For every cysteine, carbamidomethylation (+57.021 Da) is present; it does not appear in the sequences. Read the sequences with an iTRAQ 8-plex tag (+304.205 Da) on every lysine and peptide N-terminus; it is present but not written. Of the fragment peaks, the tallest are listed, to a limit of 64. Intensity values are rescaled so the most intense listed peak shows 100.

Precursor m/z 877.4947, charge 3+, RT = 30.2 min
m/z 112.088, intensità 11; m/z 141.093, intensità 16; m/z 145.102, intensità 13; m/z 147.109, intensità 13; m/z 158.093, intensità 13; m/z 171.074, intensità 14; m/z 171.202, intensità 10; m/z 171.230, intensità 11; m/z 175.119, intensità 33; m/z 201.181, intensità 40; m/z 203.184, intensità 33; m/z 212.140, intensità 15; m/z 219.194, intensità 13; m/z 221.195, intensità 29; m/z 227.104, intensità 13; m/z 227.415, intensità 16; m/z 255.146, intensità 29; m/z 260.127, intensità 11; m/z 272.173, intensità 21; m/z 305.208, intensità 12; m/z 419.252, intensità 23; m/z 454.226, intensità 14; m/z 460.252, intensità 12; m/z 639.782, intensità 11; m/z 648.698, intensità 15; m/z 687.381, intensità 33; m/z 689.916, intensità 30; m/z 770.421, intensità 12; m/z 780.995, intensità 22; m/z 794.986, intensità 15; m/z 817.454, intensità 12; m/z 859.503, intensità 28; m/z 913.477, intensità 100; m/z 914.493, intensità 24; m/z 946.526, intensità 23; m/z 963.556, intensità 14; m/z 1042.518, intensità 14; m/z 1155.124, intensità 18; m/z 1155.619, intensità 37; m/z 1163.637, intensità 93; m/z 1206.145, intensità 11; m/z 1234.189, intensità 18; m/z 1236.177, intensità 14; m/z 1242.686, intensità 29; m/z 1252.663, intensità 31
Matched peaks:
- 175.119: y1
- 272.173: y2
- 460.252: y4
- 687.381: y6
- 913.477: y8
- 1042.518: y9
- 1155.619: y10
- 1252.663: y11
- 419.252: b1
- 946.526: b5
- 689.916: b6 2+
- 794.986: b8 2+
- 859.503: b9 2+
- 158.093: y1-NH3
- 255.146: y2-NH3
- 963.556: b11-H2O 2+
- 227.104: EP internal
- 112.088: immonium R-NH3
Peptide: NLREEKPIEPEVQTSPR, probability 99%
Formula: C100[13C]14H192N32[15N]2O36
Precursor error: -1.0 ppm
Intensity explained: 47%
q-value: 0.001
Residues the ladder does not order: L2-E5, P10-E11, V12-Q13, T14-S15

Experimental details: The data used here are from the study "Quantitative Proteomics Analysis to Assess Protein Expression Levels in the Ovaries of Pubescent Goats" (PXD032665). Taxonomy: Capra hircus. Sample details: strain: Anhui white goat; material: ovary; itraq mix: prepubertal and pubertal ovaries. Digestion enzyme: trypsin. Note that the instrument was Q Exactive HF.